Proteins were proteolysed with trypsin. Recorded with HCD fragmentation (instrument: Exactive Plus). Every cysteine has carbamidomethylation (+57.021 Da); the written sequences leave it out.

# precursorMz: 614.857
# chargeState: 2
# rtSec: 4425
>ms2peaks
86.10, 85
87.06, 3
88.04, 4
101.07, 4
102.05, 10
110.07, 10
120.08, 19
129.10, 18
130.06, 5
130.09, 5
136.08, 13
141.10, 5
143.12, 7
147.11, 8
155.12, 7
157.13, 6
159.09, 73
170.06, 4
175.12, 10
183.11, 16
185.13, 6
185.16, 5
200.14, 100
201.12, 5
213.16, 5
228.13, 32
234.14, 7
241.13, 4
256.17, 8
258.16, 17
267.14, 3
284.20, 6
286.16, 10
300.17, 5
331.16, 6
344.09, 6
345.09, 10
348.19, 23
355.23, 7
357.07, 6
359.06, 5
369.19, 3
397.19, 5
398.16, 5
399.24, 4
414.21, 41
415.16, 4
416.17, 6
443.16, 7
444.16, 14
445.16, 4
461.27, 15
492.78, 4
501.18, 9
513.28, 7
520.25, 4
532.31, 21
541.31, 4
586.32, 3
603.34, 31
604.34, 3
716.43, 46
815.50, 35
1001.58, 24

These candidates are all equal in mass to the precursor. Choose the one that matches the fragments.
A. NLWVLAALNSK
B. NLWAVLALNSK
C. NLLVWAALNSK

NLWVLAALNSK, choice A. Matched b and y ions by option: 12 for A, 9 for B and 8 for C.

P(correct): 0.99
Matched peaks: 147.11 is y(1), 234.14 is y(2), 348.19 is y(3), 461.27 is y(4), 532.31 is y(5), 603.34 is y(6), 716.43 is y(7), 815.50 is y(8), 1001.58 is y(9), 228.13 is b(2), 414.21 is b(3), 513.28 is b(4), 129.10 is y(1)-H2O, 130.09 is y(1)-NH3, 331.16 is y(3)-NH3, 586.32 is y(6)-NH3, 492.78 is y(9)-NH3++, 87.06 is a(1), 200.14 is a(2), 157.13 is internal-LA-CO, 185.13 is internal-LA, 185.16 is internal-VL-CO, 213.16 is internal-VL, 256.17 is internal-LAA, 258.16 is internal-WV-CO, 284.20 is internal-VLA, 286.16 is internal-WV, 300.17 is internal-LW, 355.23 is internal-VLAA, 399.24 is internal-LWV, 86.10 is immonium L/I, 159.09 is immonium W